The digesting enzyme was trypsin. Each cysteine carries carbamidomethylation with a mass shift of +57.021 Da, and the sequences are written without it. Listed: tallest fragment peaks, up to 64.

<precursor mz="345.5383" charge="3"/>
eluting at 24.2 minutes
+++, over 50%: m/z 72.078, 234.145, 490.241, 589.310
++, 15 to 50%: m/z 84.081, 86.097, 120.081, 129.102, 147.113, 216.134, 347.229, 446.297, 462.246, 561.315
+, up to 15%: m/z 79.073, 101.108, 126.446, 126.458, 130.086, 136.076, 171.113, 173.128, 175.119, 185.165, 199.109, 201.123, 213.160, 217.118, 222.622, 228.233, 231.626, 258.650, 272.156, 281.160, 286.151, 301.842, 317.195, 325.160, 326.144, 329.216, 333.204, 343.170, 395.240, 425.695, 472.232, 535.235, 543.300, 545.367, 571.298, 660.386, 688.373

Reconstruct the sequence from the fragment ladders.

At charge 3+, a precursor m/z of 345.5383 gives a neutral mass of 1033.593 Da.

y ladder, starting at 19.018 for water plus a proton, read from the C-terminus:
y1 147.113: +128.095 = K
y2 234.145: +87.032 = S
y3 347.229: +113.084 = L/I
y4 446.297: +99.068 = V
y5 545.367: +99.070 = V
MH+ minus the last y ion: 489.23 = an unassigned stretch

b series, reading in from the N-terminus, initial value a proton (1.007):
b2 286.151: +285.144 = a gap consistent with E + R, or V + W
b3 343.170: +57.019 = G
b4 490.241: +147.071 = F
b5 589.310: +99.069 = V
b6 688.373: +99.063 = V
What is left from the last b ion to MH+ less water: 328.22 = an unassigned stretch

So far the sequence reads [285.144]GFVVLSK, with masses in place of the unread parts. L is written for L/I.

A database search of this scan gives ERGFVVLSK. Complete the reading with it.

Gap 285.144 -> ER (285.144)
Whole peptide: calculated 1033.592 Da, measured 1033.593.

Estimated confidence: very strong
Peak assignments:
y2: 234.145
b4: 490.241
b5: 589.310
y3: 347.229
a5: 561.315
a4: 462.246
y4: 446.297
y1: 147.113
y1-18: 129.102
L/I immonium: 86.097
K-17 immonium: 84.081
F immonium: 120.081
y2-18: 216.134
y1-17: 130.086
internal-VL-28: 185.165
b4-18: 472.232
b3: 343.170
b5-18: 571.298
b3-18: 325.160
internal-VL: 213.160
b2: 286.151
internal-LS-28: 173.128
internal-LS: 201.123
a6: 660.386
y3-18: 329.216
K immonium: 101.108
y5: 545.367
b6: 688.373
y2-17: 217.118
b3-17: 326.144